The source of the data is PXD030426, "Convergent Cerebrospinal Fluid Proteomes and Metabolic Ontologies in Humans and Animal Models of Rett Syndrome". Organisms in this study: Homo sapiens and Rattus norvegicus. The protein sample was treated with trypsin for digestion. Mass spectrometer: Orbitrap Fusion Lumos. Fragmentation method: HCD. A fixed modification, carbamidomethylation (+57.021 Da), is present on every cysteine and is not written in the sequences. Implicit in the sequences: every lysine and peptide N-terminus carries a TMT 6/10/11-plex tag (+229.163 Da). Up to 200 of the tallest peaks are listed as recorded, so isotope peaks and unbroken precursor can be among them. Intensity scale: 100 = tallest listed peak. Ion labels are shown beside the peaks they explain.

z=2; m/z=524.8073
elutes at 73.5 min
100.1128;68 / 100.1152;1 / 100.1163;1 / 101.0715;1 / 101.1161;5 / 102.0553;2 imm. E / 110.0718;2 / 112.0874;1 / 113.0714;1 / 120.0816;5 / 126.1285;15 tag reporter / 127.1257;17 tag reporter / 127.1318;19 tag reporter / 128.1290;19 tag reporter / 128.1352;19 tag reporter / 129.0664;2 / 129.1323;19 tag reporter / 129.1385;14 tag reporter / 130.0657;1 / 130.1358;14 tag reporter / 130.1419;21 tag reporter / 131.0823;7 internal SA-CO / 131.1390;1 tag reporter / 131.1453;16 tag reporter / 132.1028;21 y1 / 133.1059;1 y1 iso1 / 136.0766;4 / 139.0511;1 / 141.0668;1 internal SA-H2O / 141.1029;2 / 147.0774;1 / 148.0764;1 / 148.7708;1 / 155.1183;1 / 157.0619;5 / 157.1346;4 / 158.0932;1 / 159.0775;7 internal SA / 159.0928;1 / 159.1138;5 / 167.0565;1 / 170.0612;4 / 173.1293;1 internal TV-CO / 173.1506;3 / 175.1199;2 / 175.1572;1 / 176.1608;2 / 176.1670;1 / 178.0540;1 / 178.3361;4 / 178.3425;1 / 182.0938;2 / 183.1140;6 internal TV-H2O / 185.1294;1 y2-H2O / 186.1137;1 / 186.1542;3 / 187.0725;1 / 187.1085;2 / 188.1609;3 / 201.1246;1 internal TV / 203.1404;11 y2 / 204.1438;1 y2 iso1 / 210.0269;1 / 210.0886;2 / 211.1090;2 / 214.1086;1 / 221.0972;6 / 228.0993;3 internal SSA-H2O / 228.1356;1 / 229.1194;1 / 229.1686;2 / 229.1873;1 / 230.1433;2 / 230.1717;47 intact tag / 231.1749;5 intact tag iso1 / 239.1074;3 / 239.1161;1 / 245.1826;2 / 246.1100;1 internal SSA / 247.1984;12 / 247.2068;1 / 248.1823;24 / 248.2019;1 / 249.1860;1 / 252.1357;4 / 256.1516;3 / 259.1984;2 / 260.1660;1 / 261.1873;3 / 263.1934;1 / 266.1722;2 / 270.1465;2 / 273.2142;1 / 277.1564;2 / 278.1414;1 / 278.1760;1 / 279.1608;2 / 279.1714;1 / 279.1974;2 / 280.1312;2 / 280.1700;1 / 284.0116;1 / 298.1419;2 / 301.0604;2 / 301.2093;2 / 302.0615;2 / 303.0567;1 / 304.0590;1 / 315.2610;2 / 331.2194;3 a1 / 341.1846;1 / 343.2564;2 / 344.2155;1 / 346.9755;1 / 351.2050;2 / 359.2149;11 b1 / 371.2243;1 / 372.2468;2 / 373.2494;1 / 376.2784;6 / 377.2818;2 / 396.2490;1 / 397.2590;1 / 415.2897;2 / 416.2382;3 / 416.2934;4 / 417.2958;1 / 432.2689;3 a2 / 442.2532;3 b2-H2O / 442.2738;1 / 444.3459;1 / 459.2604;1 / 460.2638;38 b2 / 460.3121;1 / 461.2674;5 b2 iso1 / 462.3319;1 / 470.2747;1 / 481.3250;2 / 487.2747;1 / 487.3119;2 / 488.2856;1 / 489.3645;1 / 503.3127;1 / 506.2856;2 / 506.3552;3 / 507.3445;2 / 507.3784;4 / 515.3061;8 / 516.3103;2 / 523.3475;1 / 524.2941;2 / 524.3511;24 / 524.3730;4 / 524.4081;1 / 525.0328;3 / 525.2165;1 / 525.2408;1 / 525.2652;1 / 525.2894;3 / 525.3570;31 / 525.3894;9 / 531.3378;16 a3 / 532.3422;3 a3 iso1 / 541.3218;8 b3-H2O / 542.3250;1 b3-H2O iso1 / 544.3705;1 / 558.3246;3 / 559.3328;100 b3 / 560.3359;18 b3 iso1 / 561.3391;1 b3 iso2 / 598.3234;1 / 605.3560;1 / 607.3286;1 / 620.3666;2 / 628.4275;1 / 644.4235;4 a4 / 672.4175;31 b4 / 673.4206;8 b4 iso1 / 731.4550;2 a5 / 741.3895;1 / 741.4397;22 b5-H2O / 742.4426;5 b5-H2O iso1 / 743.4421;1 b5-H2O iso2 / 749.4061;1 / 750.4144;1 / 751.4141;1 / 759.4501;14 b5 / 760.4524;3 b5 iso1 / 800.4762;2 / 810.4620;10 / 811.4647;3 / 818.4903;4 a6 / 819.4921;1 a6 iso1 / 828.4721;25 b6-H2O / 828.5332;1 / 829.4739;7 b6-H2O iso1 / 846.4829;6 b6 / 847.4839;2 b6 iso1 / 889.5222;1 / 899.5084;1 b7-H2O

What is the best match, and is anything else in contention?
ETVLSSAL [confident, 99%]